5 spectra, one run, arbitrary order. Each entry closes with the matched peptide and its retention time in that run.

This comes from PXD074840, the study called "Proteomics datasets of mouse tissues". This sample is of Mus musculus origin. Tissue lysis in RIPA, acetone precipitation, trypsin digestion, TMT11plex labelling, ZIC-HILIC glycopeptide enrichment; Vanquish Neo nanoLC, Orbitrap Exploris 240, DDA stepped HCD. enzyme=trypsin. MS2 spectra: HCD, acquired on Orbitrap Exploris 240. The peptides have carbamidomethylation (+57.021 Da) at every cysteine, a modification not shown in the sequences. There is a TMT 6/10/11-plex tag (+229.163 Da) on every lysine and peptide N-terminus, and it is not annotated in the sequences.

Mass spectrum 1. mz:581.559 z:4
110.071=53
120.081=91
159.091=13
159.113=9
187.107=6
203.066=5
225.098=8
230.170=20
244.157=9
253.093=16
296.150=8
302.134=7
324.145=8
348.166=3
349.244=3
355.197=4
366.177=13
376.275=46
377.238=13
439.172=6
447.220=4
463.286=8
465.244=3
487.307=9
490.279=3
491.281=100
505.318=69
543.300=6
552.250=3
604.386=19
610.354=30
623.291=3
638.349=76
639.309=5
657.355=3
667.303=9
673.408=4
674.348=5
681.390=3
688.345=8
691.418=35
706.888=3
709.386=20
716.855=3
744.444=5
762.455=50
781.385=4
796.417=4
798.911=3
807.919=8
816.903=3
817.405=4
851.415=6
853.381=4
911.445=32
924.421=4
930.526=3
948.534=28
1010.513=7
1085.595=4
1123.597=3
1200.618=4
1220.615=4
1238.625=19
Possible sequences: {"FNFASDVIDHWASVEK": "99%"}
Peak annotations:
110.071=53 (immonium H)
120.081=91 (immonium F)
159.091=13 (immonium W)
159.113=9 (SV-CO internal)
187.107=6 (SV internal)
203.066=5 (SD internal)
225.098=8 (DH-CO internal)
230.170=20 (cleaved tag)
244.157=9 (y2-H2O²⁺)
253.093=16 (DH internal)
296.150=8 (HW-CO internal)
302.134=7 (SDV internal)
324.145=8 (HW internal)
348.166=3 (none)
349.244=3 (a1)
355.197=4 (none)
366.177=13 (IDH internal)
376.275=46 (y1)
377.238=13 (b1)
439.172=6 (DHW internal)
447.220=4 (none)
463.286=8 (a2)
465.244=3 (VIDH internal)
487.307=9 (y2-H2O)
490.279=3 (none)
491.281=100 (b2)
505.318=69 (y2)
543.300=6 (y7²⁺)
552.250=3 (none)
604.386=19 (y3)
610.354=30 (a3)
623.291=3 (none)
638.349=76 (b3)
639.309=5 (none)
657.355=3 (y9²⁺)
667.303=9 (none)
673.408=4 (y4-H2O)
674.348=5 (none)
681.390=3 (a4)
688.345=8 (b10²⁺)
691.418=35 (y4)
706.888=3 (y10²⁺)
709.386=20 (b4)
716.855=3 (none)
744.444=5 (y5-H2O)
762.455=50 (y5)
781.385=4 (b11²⁺)
796.417=4 (b5)
798.911=3 (y12-H2O²⁺)
807.919=8 (y12²⁺)
816.903=3 (b12²⁺)
817.405=4 (b12²⁺ 13C)
851.415=6 (b13-H2O²⁺)
853.381=4 (none)
911.445=32 (b6)
924.421=4 (none)
930.526=3 (y6-H2O)
948.534=28 (y6)
1010.513=7 (b7)
1085.595=4 (y7)
1123.597=3 (b8)
1200.618=4 (y8)
1220.615=4 (b9-H2O)
1238.625=19 (b9)
Recorded at 73.5 min

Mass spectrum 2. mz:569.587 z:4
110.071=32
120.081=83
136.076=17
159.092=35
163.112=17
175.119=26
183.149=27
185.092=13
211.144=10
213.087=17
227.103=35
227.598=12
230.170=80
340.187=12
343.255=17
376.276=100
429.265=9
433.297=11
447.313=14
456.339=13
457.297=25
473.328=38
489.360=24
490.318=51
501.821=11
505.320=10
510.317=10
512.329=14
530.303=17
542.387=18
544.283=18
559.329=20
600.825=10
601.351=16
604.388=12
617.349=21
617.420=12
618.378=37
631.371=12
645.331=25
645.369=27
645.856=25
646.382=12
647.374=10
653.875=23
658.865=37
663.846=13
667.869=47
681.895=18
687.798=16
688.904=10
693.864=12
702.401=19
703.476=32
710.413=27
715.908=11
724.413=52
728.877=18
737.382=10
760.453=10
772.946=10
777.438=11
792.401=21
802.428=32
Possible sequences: {"LFLDRDLMTLPIQNK": "99%"}
Peak annotations:
110.071=32 (none)
120.081=83 (immonium F)
136.076=17 (none)
159.092=35 (none)
163.112=17 (none)
175.119=26 (none)
183.149=27 (none)
185.092=13 (none)
211.144=10 (none)
213.087=17 (none)
227.103=35 (none)
227.598=12 (none)
230.170=80 (cleaved tag)
340.187=12 (none)
343.255=17 (b1)
376.276=100 (y1)
429.265=9 (none)
433.297=11 (none)
447.313=14 (none)
456.339=13 (none)
457.297=25 (none)
473.328=38 (none)
489.360=24 (none)
490.318=51 (b2)
501.821=11 (none)
505.320=10 (none)
510.317=10 (none)
512.329=14 (none)
530.303=17 (none)
542.387=18 (none)
544.283=18 (none)
559.329=20 (none)
600.825=10 (none)
601.351=16 (y3-NH3)
604.388=12 (none)
617.349=21 (b8²⁺)
617.420=12 (none)
618.378=37 (y3)
631.371=12 (none)
645.331=25 (none)
645.369=27 (none)
645.856=25 (none)
646.382=12 (none)
647.374=10 (none)
653.875=23 (none)
658.865=37 (b9-H2O²⁺)
663.846=13 (none)
667.869=47 (b9²⁺)
681.895=18 (none)
687.798=16 (none)
688.904=10 (none)
693.864=12 (none)
702.401=19 (none)
703.476=32 (none)
710.413=27 (none)
715.908=11 (b10-NH3²⁺)
724.413=52 (b10²⁺)
728.877=18 (none)
737.382=10 (none)
760.453=10 (none)
772.946=10 (b11²⁺)
777.438=11 (none)
792.401=21 (none)
802.428=32 (none)
Recorded at 70.7 min

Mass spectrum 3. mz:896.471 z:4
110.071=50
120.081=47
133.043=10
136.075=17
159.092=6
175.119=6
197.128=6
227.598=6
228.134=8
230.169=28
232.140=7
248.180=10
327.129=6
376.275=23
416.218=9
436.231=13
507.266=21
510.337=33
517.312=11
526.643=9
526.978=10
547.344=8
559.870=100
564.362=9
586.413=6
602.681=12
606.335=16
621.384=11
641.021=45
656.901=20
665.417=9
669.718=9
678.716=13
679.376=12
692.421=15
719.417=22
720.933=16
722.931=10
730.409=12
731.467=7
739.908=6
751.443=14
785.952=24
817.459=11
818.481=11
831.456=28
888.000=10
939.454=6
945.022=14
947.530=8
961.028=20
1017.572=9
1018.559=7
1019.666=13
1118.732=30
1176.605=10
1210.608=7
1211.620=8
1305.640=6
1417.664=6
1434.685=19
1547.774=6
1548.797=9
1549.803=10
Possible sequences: {"KITAFVPNDGCLNFIEENDEVLVAGFGR": "99%"}
Peak annotations:
110.071=50 (none)
120.081=47 (immonium F)
133.043=10 (immonium C(cam))
136.075=17 (none)
159.092=6 (none)
175.119=6 (y1)
197.128=6 (VP internal)
227.598=6 (none)
228.134=8 (LN internal)
230.169=28 (cleaved tag)
232.140=7 (y2)
248.180=10 (none)
327.129=6 (PND internal)
376.275=23 (none)
416.218=9 (none)
436.231=13 (y4)
507.266=21 (y5)
510.337=33 (b5²⁺)
517.312=11 (none)
526.643=9 (none)
526.978=10 (none)
547.344=8 (none)
559.870=100 (b6²⁺)
564.362=9 (none)
586.413=6 (none)
602.681=12 (none)
606.335=16 (y6)
621.384=11 (none)
641.021=45 (none)
656.901=20 (b8-NH3²⁺)
665.417=9 (b8²⁺)
669.718=9 (none)
678.716=13 (none)
679.376=12 (none)
692.421=15 (none)
719.417=22 (y7)
720.933=16 (none)
722.931=10 (b9²⁺)
730.409=12 (none)
731.467=7 (none)
739.908=6 (none)
751.443=14 (b10²⁺)
785.952=24 (none)
817.459=11 (none)
818.481=11 (y8)
831.456=28 (b11²⁺)
888.000=10 (b12²⁺)
939.454=6 (none)
945.022=14 (b13²⁺)
947.530=8 (y9)
961.028=20 (none)
1017.572=9 (none)
1018.559=7 (b14²⁺)
1019.666=13 (b5)
1118.732=30 (b6)
1176.605=10 (y11)
1210.608=7 (none)
1211.620=8 (none)
1305.640=6 (y12)
1417.664=6 (y13-NH3)
1434.685=19 (y13)
1547.774=6 (y14)
1548.797=9 (none)
1549.803=10 (none)
Recorded at 77.6 min

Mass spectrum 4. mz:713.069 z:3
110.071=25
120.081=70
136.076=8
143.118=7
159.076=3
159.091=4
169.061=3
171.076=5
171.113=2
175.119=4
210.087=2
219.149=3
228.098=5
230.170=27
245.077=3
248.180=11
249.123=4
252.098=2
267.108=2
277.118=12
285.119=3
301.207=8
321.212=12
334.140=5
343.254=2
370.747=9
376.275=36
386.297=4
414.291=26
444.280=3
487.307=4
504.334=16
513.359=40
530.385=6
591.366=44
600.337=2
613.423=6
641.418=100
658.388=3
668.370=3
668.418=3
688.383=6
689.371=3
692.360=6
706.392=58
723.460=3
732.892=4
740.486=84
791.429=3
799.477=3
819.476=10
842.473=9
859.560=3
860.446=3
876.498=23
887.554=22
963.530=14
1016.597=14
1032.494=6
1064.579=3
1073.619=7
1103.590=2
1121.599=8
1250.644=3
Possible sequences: {"AIVQVFEGTSGIDSQK": "99%"}
Peak annotations:
110.071=25 (none)
120.081=70 (immonium F)
136.076=8 (none)
143.118=7 (GI-CO internal)
159.076=3 (GT internal)
159.091=4 (none)
169.061=3 (none)
171.076=5 (none)
171.113=2 (GI internal)
175.119=4 (none)
210.087=2 (none)
219.149=3 (none)
228.098=5 (none)
230.170=27 (cleaved tag)
245.077=3 (none)
248.180=11 (none)
249.123=4 (FE-CO internal)
252.098=2 (none)
267.108=2 (none)
277.118=12 (FE internal)
285.119=3 (none)
301.207=8 (b1)
321.212=12 (none)
334.140=5 (FEG internal)
343.254=2 (none)
370.747=9 (none)
376.275=36 (y1)
386.297=4 (a2)
414.291=26 (b2)
444.280=3 (none)
487.307=4 (y2-NH3)
504.334=16 (y2)
513.359=40 (b3)
530.385=6 (none)
591.366=44 (y3)
600.337=2 (none)
613.423=6 (a4)
641.418=100 (b4)
658.388=3 (none)
668.370=3 (none)
668.418=3 (none)
688.383=6 (y4-H2O)
689.371=3 (y4-NH3)
692.360=6 (none)
706.392=58 (y4)
723.460=3 (b5-NH3)
732.892=4 (none)
740.486=84 (b5)
791.429=3 (none)
799.477=3 (none)
819.476=10 (y5)
842.473=9 (none)
859.560=3 (a6)
860.446=3 (none)
876.498=23 (y6)
887.554=22 (b6)
963.530=14 (y7)
1016.597=14 (b7)
1032.494=6 (none)
1064.579=3 (y8)
1073.619=7 (b8)
1103.590=2 (y9-H2O)
1121.599=8 (y9)
1250.644=3 (y10)
Recorded at 60.5 min

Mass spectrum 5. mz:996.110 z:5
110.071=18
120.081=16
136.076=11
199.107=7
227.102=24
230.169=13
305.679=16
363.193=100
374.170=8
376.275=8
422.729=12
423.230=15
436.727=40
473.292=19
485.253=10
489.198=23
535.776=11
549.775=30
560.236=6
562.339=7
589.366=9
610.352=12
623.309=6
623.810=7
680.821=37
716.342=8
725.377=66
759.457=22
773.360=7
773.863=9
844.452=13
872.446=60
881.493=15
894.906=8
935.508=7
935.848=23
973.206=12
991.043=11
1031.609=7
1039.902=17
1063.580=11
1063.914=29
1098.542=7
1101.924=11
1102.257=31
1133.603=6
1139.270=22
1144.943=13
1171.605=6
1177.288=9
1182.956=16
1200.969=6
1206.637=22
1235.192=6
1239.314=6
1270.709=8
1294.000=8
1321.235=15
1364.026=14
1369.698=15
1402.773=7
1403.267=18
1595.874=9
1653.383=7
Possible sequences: {"GSVHDFPEFDANQDAEALYTAMKGFGSDKESILELITSR": "99%"}
Peak annotations:
110.071=18 (immonium H)
120.081=16 (immonium F)
136.076=11 (immonium Y)
199.107=7 (PE-CO internal)
227.102=24 (PE internal)
230.169=13 (cleaved tag)
305.679=16 (b4²⁺)
363.193=100 (none)
374.170=8 (FPE internal)
376.275=8 (none)
422.729=12 (none)
423.230=15 (none)
436.727=40 (b6²⁺)
473.292=19 (b3)
485.253=10 (b7²⁺)
489.198=23 (DFPE internal)
535.776=11 (none)
549.775=30 (b8²⁺)
560.236=6 (PEFDA internal)
562.339=7 (none)
589.366=9 (y5)
610.352=12 (b4)
623.309=6 (b9²⁺)
623.810=7 (b9²⁺ 13C)
680.821=37 (b10²⁺)
716.342=8 (b11²⁺)
725.377=66 (b5)
759.457=22 (y11²⁺)
773.360=7 (b12²⁺)
773.863=9 (b12²⁺ 13C)
844.452=13 (a6)
872.446=60 (b6)
881.493=15 (none)
894.906=8 (b14²⁺)
935.508=7 (y21³⁺)
935.848=23 (none)
973.206=12 (y22³⁺)
991.043=11 (y16²⁺)
1031.609=7 (y9)
1039.902=17 (y24³⁺)
1063.580=11 (y25³⁺)
1063.914=29 (y25³⁺ 13C)
1098.542=7 (b8)
1101.924=11 (y26³⁺)
1102.257=31 (y26³⁺ 13C)
1133.603=6 (none)
1139.270=22 (none)
1144.943=13 (none)
1171.605=6 (none)
1177.288=9 (none)
1182.956=16 (none)
1200.969=6 (none)
1206.637=22 (none)
1235.192=6 (y18²⁺)
1239.314=6 (none)
1270.709=8 (y19²⁺)
1294.000=8 (none)
1321.235=15 (y20²⁺)
1364.026=14 (none)
1369.698=15 (none)
1402.773=7 (y21²⁺)
1403.267=18 (y21²⁺ 13C)
1595.874=9 (none)
1653.383=7 (none)
Recorded at 92.3 min